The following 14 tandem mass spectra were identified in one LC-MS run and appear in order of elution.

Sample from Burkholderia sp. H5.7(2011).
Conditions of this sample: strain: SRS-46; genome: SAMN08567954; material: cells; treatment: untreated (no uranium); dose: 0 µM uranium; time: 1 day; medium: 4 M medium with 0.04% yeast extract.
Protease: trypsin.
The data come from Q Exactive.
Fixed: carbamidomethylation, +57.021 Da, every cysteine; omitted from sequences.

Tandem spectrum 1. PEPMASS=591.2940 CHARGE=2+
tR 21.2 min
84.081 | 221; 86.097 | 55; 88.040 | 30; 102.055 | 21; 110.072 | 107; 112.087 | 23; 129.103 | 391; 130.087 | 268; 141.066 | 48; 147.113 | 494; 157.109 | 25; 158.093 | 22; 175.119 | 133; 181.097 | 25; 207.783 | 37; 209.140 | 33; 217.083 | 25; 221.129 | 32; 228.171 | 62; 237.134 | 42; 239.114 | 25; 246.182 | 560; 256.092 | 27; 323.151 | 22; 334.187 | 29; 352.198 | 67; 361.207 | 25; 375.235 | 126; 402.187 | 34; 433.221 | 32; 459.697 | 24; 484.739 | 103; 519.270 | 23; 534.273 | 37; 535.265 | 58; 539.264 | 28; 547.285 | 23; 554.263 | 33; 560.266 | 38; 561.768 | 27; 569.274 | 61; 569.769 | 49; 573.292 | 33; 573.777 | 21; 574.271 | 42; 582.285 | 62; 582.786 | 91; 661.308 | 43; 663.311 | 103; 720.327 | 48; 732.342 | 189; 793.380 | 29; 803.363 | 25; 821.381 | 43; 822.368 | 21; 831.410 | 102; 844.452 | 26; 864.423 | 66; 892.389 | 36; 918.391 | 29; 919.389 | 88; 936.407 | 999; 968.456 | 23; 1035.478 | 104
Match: REFTEGTDVK (0.99)
Molecular formula: C50H80N14O19
Mass error: +0.9 ppm
Neutral mass: 1180.573 Da
Order not shown by the fragments: R1-F3
Explained peaks: imm K-17 at 84.081 | imm D at 88.040 | imm E at 102.055 | imm R-17 at 112.087 | y1-18 at 129.103 | y1-17 at 130.087 | y1 at 147.113 | internal-TD at 217.083 | y2-18 at 228.171 | y2 at 246.182 | b5-18^2 at 323.151 | y3 at 361.207 | b7-18^2 at 402.187 | b3 at 433.221 | b8-18^2 at 459.697 | b4 at 534.273 | precursor-18^2 at 582.285 | precursor-17^2 at 582.786 | b5 at 663.311 | b6 at 720.327 | y7-17 at 732.342 | a7 at 793.380 | b7-18 at 803.363 | b7 at 821.381 | b8-18 at 918.391 | b8-17 at 919.389 | b8 at 936.407 | b9 at 1035.478

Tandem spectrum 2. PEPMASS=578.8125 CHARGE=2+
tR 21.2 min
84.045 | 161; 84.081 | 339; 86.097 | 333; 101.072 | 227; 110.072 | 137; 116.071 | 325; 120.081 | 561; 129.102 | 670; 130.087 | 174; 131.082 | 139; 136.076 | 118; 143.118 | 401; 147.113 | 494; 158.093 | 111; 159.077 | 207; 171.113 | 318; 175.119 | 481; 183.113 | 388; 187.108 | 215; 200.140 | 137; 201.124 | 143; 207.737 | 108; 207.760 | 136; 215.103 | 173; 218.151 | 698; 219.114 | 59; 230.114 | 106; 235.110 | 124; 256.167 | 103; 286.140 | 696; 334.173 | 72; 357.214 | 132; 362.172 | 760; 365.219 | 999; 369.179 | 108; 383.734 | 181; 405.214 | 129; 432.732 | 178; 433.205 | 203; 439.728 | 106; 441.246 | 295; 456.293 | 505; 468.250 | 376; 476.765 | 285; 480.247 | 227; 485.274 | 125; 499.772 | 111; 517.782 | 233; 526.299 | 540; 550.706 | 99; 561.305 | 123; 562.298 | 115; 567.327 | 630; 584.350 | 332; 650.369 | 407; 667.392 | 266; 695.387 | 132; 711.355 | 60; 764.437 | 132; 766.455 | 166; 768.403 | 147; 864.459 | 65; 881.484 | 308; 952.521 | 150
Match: SAAYAGRYVAK (0.90)
Molecular formula: C52H81N15O15
Mass error: +5.9 ppm
Neutral mass: 1155.610 Da
Order not shown by the fragments: S1-A2, A5-V9
Explained peaks: imm K-17 at 84.081 | y1-18 at 129.102 | y1-17 at 130.087 | a2 at 131.082 | imm Y at 136.076 | y1 at 147.113 | b2 at 159.077 | y2-18 at 200.140 | y2-17 at 201.124 | y2 at 218.151 | b3 at 230.114 | y9^2 at 499.772 | y7 at 764.437

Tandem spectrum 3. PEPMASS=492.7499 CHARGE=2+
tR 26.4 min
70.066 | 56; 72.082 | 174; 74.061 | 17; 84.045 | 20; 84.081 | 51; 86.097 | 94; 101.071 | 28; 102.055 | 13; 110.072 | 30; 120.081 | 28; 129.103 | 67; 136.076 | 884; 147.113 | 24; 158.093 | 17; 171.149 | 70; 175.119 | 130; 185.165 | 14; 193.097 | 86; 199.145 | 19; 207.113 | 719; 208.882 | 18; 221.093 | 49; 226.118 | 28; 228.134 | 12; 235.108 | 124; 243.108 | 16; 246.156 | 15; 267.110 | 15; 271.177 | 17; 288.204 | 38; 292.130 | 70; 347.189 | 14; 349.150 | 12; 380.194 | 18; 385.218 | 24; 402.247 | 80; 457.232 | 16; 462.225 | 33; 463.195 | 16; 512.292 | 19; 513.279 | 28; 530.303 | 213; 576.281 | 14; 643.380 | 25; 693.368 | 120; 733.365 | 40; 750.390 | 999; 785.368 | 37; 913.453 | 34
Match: AYGYQNIR (0.99)
Molecular formula: C44H65N13O13
Mass error: +2.8 ppm
Neutral mass: 983.485 Da
Order not shown by the fragments: none
Explained peaks: imm Q-17 at 84.045 | imm L/I at 86.097 | imm Q at 101.071 | imm Y at 136.076 | y1-17 at 158.093 | y1 at 175.119 | internal-YG-28 at 193.097 | a2 at 207.113 | internal-YG at 221.093 | internal-NI at 228.134 | b2 at 235.108 | internal-QN at 243.108 | y2-17 at 271.177 | y2 at 288.204 | b3 at 292.130 | y5^2 at 347.189 | internal-GYQ at 349.150 | y3-17 at 385.218 | y3 at 402.247 | y7^2 at 457.232 | internal-GYQN at 463.195 | y4-18 at 512.292 | y4-17 at 513.279 | y4 at 530.303 | y5 at 693.368 | y6-17 at 733.365 | y6 at 750.390 | y7 at 913.453

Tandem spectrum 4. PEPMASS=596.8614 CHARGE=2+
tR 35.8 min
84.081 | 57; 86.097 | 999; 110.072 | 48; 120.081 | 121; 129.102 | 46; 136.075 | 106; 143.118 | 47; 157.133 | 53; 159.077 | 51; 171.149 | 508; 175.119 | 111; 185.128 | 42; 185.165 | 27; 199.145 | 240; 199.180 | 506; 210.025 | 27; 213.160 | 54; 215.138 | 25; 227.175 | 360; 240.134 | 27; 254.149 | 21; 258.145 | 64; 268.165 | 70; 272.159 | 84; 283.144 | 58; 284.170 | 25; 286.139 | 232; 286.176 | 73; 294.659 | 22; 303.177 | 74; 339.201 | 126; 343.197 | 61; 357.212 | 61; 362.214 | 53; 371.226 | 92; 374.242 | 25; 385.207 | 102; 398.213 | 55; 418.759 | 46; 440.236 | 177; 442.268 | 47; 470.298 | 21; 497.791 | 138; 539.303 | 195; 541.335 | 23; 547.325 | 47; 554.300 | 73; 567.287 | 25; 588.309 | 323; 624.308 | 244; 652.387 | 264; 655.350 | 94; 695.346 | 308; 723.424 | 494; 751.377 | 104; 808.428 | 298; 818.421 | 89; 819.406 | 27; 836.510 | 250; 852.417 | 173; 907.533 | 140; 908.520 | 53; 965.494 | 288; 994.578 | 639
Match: VVSALALVHQR (0.99)
Molecular formula: C53H93N17O14
Mass error: -0.5 ppm
Neutral mass: 1191.708 Da
Order not shown by the fragments: none
Explained peaks: imm L/I at 86.097 | imm H at 110.072 | internal-AL-28 at 157.133 | internal-SA at 159.077 | a2 at 171.149 | y1 at 175.119 | internal-AL at 185.128 | internal-LV-28 at 185.165 | b2 at 199.145 | internal-LV at 213.160 | internal-VSA-18 at 240.134 | internal-SAL-18 at 254.149 | internal-VSA at 258.145 | b3-18 at 268.165 | internal-SAL at 272.159 | b3 at 286.176 | y2 at 303.177 | b4-18 at 339.201 | internal-SALA at 343.197 | b4 at 357.212 | y6^2 at 362.214 | internal-VSAL at 371.226 | y7^2 at 418.759 | y3 at 440.236 | b5 at 470.298 | y9^2 at 497.791 | y4 at 539.303 | b6 at 541.335 | y10^2 at 547.325 | y5 at 652.387 | y6 at 723.424 | y7 at 836.510 | y9 at 994.578
Further peaks fit a co-eluting peptide: ILFYTGVNHK, 2+, precursor 596.33. Ions: b2 at 227.175 | y2 at 284.170 | b3 at 374.242 | y3 at 398.213 | y5 at 554.300 | y6 at 655.350

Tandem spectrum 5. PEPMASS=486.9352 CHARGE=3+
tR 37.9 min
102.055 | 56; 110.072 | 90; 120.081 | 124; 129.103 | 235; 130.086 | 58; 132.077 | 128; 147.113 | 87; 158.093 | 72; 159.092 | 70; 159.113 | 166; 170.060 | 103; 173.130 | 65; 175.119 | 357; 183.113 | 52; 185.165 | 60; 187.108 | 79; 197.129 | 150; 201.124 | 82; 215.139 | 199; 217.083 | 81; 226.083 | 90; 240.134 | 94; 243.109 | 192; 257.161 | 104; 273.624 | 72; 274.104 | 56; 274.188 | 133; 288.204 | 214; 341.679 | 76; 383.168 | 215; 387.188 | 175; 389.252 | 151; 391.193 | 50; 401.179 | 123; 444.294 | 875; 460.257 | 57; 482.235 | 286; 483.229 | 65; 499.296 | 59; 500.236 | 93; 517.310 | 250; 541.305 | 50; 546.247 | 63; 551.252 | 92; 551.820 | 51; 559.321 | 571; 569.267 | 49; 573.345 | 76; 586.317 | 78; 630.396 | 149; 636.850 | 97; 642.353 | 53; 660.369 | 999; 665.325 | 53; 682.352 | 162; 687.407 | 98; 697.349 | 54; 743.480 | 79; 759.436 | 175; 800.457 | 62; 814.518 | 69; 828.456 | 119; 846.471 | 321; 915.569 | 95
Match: NQGTVISVTDGIVR (0.99)
Molecular formula: C61H107N19O22
Mass error: -0.0 ppm
Neutral mass: 1457.784 Da
Order not shown by the fragments: N1-Q2, G3-T4, V5-I6, G11-I12
Explained peaks: y1-17 at 158.093 | internal-SV-28 at 159.113 | internal-TV-28 at 173.130 | y1 at 175.119 | internal-TV-18 at 183.113 | internal-SV at 187.108 | internal-TV at 201.124 | internal-TD at 217.083 | b2-17 at 226.083 | b2 at 243.109 | y2-17 at 257.161 | internal-TDG at 274.104 | y2 at 274.188 | b4-18 at 383.168 | internal-TDGI at 387.188 | b4 at 401.179 | y4 at 444.294 | b5-18 at 482.235 | y5-18 at 541.305 | y5 at 559.321 | y6-18 at 642.353 | y6 at 660.369 | b7-18 at 682.352 | y7 at 759.436 | y8-18 at 828.456 | y8 at 846.471

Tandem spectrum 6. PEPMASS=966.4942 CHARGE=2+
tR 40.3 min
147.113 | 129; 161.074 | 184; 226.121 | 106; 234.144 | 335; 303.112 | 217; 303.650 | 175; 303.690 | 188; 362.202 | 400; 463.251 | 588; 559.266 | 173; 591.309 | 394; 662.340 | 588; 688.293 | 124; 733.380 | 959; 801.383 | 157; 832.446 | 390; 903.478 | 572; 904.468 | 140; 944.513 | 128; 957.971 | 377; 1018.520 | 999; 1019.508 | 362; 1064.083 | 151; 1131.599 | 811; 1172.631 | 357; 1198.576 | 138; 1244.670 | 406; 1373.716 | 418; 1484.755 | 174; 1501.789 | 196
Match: LMEQEGLIWTHRYQK (0.90)
Molecular formula: C87H134N24O24S
Mass error: +0.8 ppm
Neutral mass: 1930.974 Da
Order not shown by the fragments: L1-G6, T10-Q14
Explained peaks: y1 at 147.113 | b6 at 688.293 | b7 at 801.383 | y6 at 832.446 | precursor-17^2 at 957.971 | y7 at 1018.520 | y8 at 1131.599 | y9 at 1244.670

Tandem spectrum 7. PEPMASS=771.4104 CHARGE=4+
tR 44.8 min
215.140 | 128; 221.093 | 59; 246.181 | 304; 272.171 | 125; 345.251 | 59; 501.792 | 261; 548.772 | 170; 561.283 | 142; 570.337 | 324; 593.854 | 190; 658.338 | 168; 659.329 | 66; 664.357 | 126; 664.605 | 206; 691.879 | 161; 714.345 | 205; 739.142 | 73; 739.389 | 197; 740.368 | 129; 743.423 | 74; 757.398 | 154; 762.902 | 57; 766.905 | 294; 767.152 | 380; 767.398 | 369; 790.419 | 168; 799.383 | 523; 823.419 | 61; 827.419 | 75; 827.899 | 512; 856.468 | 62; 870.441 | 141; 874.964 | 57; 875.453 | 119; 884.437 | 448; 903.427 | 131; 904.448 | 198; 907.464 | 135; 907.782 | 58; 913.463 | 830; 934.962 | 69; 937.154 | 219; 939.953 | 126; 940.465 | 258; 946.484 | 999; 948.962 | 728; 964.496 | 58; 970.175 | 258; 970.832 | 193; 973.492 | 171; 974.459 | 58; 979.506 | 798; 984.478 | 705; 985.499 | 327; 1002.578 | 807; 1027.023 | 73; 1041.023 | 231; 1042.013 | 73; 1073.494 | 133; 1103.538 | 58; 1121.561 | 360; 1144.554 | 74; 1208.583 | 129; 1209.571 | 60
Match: EALDREPERPAAFDGLEALPQRFEVVK (0.90)
Molecular formula: C137H216N38O43
Mass error: +7.8 ppm
Neutral mass: 3081.612 Da
Order not shown by the fragments: A2-E6, P7-R9, P10-D14, P20-F23
Explained peaks: y2 at 246.181 | y3 at 345.251 | y8^2 at 501.792 | b9^2 at 548.772 | internal-QRFE at 561.283 | y10^2 at 593.854 | internal-PQRFE at 658.338 | b12-18^2 at 659.329 | b6 at 714.345 | y26^4 at 739.142 | y26^4 isotope at 739.389 | y13^2 at 743.423 | internal-PQRFEV at 757.398 | precursor-18^4 at 766.905 | precursor-17^4 at 767.152 | precursor-17^4 isotope at 767.398 | b14^2 at 799.383 | b15^2 at 827.899 | b23^3 at 870.441 | b16^2 at 884.437 | b24^3 at 913.463 | b17-18^2 at 939.953 | b25^3 at 946.484 | b17^2 at 948.962 | b26^3 at 979.506 | b18^2 at 984.478 | y8 at 1002.578 | b19^2 at 1041.023

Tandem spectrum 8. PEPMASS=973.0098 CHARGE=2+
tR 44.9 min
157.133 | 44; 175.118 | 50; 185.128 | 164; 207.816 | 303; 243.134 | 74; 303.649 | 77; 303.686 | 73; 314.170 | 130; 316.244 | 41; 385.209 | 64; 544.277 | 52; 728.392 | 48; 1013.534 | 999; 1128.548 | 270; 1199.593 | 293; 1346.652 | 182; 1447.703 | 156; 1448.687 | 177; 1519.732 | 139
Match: IALEATFADPNGEVQTIR (0.90)
Molecular formula: C85H137N23O29
Mass error: +5.0 ppm
Neutral mass: 1944.005 Da
Order not shown by the fragments: I1-A2, L3-A5, P10-I17
Explained peaks: a2 at 157.133 | y1 at 175.118 | b2 at 185.128 | internal-LE at 243.134 | internal-ALE at 314.170 | internal-ALEA at 385.209 | b7-18 at 728.392 | y9 at 1013.534 | y10 at 1128.548 | y11 at 1199.593 | y12 at 1346.652 | y13 at 1447.703

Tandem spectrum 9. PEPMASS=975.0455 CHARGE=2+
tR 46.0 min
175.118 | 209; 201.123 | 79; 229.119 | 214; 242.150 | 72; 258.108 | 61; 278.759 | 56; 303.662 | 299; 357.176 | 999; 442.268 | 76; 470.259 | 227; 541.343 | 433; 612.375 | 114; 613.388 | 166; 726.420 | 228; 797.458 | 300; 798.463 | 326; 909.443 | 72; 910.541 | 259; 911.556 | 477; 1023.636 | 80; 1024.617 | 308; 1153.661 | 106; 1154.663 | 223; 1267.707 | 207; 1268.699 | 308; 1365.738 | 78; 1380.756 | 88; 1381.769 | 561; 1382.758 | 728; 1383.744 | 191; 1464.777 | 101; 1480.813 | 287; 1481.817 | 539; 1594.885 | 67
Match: VEQIVNNEILANAPGIVR (0.99)
Molecular formula: C85H145N25O27
Mass error: +1.2 ppm
Neutral mass: 1948.076 Da
Order not shown by the fragments: V1-E2, N6-E8, P14-V17
Explained peaks: y1 at 175.118 | a2 at 201.123 | b2 at 229.119 | b3 at 357.176 | b4 at 470.259 | y5 at 541.343 | y6 at 612.375 | y7 at 726.420 | y8 at 797.458 | y9 at 910.541 | y10 at 1023.636 | y13 at 1380.756

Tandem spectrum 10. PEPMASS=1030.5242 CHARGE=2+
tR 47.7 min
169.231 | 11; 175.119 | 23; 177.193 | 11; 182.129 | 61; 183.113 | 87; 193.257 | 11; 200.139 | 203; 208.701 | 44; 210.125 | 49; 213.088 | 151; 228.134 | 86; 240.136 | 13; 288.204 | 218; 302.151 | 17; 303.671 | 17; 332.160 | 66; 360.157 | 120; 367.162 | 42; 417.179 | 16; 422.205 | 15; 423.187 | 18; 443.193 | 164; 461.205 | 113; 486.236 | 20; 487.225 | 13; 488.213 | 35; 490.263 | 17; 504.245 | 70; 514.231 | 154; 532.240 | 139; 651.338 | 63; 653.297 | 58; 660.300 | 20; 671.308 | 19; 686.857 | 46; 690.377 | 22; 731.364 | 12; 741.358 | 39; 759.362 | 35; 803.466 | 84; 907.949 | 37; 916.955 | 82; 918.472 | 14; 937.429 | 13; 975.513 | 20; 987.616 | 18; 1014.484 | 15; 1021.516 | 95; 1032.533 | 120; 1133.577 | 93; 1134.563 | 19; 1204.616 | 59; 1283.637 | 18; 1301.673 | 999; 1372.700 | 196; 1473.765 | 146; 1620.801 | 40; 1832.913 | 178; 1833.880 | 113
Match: QVPDFTAPATGGDLSLSDLR (0.99)
Molecular formula: C89H142N24O32
Mass error: +5.7 ppm
Neutral mass: 2059.034 Da
Order not shown by the fragments: Q1-V2, P3-D4, G12-D13, S15-L16, S17-D18
Explained peaks: y1 at 175.119 | a2 at 200.139 | b2-18 at 210.125 | internal-PD at 213.088 | b2 at 228.134 | internal-APA at 240.136 | y2 at 288.204 | internal-PDF at 360.157 | b4-18 at 422.205 | b4-17 at 423.187 | internal-PDFT at 461.205 | y4 at 490.263 | internal-PDFTA at 532.240 | y13^2 at 651.338 | b6-17 at 671.308 | y14^2 at 686.857 | y6 at 690.377 | b7-18 at 741.358 | b7 at 759.362 | y7 at 803.466 | y18-18^2 at 907.949 | y18^2 at 916.955 | y9 at 975.513 | precursor-18^2 at 1021.516 | y10 at 1032.533 | y11 at 1133.577 | y12 at 1204.616 | y13 at 1301.673 | y14 at 1372.700 | y15 at 1473.765 | y16 at 1620.801 | y18 at 1832.913

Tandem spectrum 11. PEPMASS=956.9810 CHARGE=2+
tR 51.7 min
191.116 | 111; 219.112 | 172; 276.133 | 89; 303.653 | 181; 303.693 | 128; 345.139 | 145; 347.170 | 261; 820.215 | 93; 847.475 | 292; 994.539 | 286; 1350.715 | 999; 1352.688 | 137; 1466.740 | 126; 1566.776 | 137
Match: AFQTDPTSAFGGIIAFNR (0.90)
Molecular formula: C87H129N23O26
Mass error: -0.2 ppm
Neutral mass: 1911.947 Da
Order not shown by the fragments: A1-F2, T4-D5, P6-A9, G11-R18
Explained peaks: a2 at 191.116 | b2 at 219.112 | internal-FQ at 276.133 | internal-QTD at 345.139 | b3 at 347.170 | y8 at 847.475 | y9 at 994.539 | y13 at 1350.715 | y15 at 1566.776

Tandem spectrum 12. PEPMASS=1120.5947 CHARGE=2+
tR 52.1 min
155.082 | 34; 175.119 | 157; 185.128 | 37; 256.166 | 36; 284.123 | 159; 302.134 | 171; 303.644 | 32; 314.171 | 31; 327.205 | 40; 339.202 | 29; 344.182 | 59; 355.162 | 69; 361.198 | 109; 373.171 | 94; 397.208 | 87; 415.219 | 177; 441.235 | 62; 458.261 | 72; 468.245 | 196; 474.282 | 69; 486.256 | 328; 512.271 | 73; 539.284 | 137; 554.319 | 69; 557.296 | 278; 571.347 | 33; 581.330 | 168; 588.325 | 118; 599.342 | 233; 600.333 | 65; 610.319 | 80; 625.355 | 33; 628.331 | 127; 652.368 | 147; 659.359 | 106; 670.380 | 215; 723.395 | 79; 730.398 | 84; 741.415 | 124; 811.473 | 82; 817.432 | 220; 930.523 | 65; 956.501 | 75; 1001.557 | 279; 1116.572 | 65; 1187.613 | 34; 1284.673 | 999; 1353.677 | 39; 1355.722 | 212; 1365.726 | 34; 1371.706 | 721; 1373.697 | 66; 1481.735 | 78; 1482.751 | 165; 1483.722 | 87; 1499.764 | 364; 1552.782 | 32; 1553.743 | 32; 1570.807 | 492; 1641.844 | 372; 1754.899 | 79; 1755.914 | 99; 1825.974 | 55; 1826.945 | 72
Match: ATEIALAAQSPADALSAANLWR (0.99)
Molecular formula: C98H158N28O32
Mass error: +6.8 ppm
Neutral mass: 2239.175 Da
Order not shown by the fragments: A1-E3
Explained peaks: b2-18 at 155.082 | y1 at 175.119 | internal-IA at 185.128 | internal-ALA at 256.166 | b3-18 at 284.123 | b3 at 302.134 | internal-EIA at 314.171 | internal-ALAA at 327.205 | internal-TEI at 344.182 | internal-PADA at 355.162 | y2 at 361.198 | b4-18 at 397.208 | b4 at 415.219 | a5 at 458.261 | b5-18 at 468.245 | y3 at 474.282 | b5 at 486.256 | a6 at 571.347 | b6-18 at 581.330 | y4 at 588.325 | b6 at 599.342 | b7-18 at 652.368 | y5 at 659.359 | b7 at 670.380 | b8-18 at 723.395 | y6 at 730.398 | b8 at 741.415 | y7 at 817.432 | y8 at 930.523 | b10 at 956.501 | y9 at 1001.557 | y10 at 1116.572 | y11 at 1187.613 | y12 at 1284.673 | y13-18 at 1353.677 | y13 at 1371.706 | y14-18 at 1481.735 | y14-17 at 1482.751 | y14 at 1499.764 | y15-18 at 1552.782 | y15 at 1570.807 | y16 at 1641.844 | y17 at 1754.899 | y17 isotope at 1755.914 | y18 at 1825.974

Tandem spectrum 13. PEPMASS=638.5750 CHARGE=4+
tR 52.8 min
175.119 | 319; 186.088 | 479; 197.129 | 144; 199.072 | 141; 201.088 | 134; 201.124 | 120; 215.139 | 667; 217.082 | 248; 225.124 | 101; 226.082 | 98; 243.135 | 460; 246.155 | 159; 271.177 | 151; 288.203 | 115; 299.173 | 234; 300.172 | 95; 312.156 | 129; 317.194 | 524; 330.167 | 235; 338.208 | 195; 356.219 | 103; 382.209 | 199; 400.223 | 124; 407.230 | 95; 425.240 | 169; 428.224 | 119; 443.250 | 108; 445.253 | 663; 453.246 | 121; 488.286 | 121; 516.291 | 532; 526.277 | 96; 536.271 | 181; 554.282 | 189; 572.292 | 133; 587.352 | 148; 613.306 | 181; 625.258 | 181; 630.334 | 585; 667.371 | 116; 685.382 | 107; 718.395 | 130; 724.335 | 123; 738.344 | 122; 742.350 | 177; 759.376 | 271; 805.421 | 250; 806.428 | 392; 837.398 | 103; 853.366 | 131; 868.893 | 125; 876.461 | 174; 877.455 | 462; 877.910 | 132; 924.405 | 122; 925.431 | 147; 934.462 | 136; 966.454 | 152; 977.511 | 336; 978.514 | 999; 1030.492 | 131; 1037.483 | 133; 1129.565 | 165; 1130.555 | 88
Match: ELLSEILSDEGHVVEAAENAQAAR (0.99)
Molecular formula: C107H175N31O41
Mass error: +5.8 ppm
Neutral mass: 2550.271 Da
Order not shown by the fragments: E1-L2, L7-E10, G11-V14, E15-A17
Explained peaks: y1 at 175.119 | internal-NA at 186.088 | internal-SE-18 at 199.072 | internal-EA at 201.088 | internal-LS at 201.124 | a2 at 215.139 | internal-SE at 217.082 | b2-18 at 225.124 | b2 at 243.135 | y2 at 246.155 | internal-LSE-18 at 312.156 | y3 at 317.194 | internal-LSE at 330.167 | b3-18 at 338.208 | b3 at 356.219 | b4-18 at 425.240 | y4-17 at 428.224 | b4 at 443.250 | y4 at 445.253 | y5 at 516.291 | b5-18 at 554.282 | b5 at 572.292 | y6-17 at 613.306 | y6 at 630.334 | b6-18 at 667.371 | b6 at 685.382 | y7-17 at 742.350 | y7 at 759.376 | y17-17^2 at 868.893 | y18-17^2 at 925.431 | y10 at 1030.492 | b10 at 1129.565

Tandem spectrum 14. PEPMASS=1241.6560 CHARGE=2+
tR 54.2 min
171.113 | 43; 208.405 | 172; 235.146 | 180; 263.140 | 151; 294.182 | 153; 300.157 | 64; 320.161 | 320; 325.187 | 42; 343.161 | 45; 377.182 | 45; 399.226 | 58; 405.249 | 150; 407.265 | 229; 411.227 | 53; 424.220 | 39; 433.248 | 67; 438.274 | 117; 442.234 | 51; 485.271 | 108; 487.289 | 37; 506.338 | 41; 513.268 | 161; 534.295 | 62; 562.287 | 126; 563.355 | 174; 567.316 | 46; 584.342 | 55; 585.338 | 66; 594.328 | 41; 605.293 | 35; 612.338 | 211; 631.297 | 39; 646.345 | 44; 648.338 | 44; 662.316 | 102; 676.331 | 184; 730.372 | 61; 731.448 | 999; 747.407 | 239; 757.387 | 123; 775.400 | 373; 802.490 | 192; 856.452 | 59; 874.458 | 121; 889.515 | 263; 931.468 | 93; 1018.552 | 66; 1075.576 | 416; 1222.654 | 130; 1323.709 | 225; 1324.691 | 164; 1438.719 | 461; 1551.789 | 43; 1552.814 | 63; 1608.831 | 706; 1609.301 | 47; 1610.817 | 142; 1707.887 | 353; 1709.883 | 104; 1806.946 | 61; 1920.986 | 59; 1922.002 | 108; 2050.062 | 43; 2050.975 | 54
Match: YVGLEGGVVGIDTFGESAPAGVLFK (0.99)
Molecular formula: C115H176N26O35
Mass error: +7.4 ppm
Neutral mass: 2481.297 Da
Order not shown by the fragments: Y1-V2, P19-A20, F24-K25
Explained peaks: internal-GL at 171.113 | a2 at 235.146 | b2 at 263.140 | y2 at 294.182 | internal-GLE at 300.157 | b3 at 320.161 | internal-PAGV at 325.187 | internal-EGGV at 343.161 | internal-VGLE at 399.226 | a4 at 405.249 | y3 at 407.265 | b4 at 433.248 | internal-PAGVL at 438.274 | y4 at 506.338 | a5 at 534.295 | b5 at 562.287 | y5 at 563.355 | internal-PAGVLF at 585.338 | a7 at 648.338 | b7 at 676.331 | y7 at 731.448 | a8 at 747.407 | b8-18 at 757.387 | b8 at 775.400 | y8 at 802.490 | b9-18 at 856.452 | b9 at 874.458 | y9 at 889.515 | y10 at 1018.552 | y11 at 1075.576 | y12 at 1222.654 | y13 at 1323.709 | y14 at 1438.719 | y15 at 1551.789 | y16 at 1608.831 | y17 at 1707.887 | y18 at 1806.946 | y20 at 1920.986 | y20 isotope at 1922.002 | y21 at 2050.062